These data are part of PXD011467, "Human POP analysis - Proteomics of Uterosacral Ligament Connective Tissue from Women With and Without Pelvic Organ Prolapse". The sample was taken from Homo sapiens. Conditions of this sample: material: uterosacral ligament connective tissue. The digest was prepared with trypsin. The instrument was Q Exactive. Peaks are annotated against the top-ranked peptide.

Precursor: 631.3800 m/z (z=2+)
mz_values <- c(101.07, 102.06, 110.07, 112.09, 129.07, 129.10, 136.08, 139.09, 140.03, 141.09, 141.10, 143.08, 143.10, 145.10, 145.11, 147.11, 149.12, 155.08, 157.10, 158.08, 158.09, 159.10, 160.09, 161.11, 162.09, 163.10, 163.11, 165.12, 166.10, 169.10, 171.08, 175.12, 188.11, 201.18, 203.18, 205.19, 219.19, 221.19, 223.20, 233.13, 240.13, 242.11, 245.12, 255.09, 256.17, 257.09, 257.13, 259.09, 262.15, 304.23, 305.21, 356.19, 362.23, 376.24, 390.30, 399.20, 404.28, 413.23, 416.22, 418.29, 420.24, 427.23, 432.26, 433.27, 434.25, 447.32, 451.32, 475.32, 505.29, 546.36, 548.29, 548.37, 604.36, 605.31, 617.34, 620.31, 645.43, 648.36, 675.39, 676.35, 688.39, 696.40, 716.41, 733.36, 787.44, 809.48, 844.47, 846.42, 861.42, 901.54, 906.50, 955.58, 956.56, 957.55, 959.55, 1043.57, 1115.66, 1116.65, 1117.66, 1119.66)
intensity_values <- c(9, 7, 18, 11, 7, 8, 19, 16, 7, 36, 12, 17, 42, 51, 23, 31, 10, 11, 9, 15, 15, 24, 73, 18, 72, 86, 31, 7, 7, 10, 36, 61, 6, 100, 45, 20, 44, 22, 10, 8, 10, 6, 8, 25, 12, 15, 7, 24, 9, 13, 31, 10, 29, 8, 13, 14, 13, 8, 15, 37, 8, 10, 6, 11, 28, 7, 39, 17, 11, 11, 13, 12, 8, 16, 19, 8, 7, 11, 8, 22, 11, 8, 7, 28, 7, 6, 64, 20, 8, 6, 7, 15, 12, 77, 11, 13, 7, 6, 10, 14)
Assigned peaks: 175.12 y(1), 262.15 y(2), 432.26 y(4), 617.34 y(6), 716.41 y(7), 787.44 y(8), 844.47 y(9), 418.29 b(1), 475.32 b(2), 546.36 b(3), 645.43 b(4), 901.54 b(7), 158.09 y(1)-NH3, 245.12 y(2)-NH3, 390.30 a(1), 447.32 a(2), 101.07 immonium Q, 112.09 immonium R-NH3
Sequence: [iTRAQ8plex]-IGAVGQAVSR [0.99]
Elemental formula: C47[13C]7H96N17[15N]O16
Error: -0.2 ppm
Bonds covered: 8 of 9
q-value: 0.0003
Residues whose order the peaks leave open: G5-Q6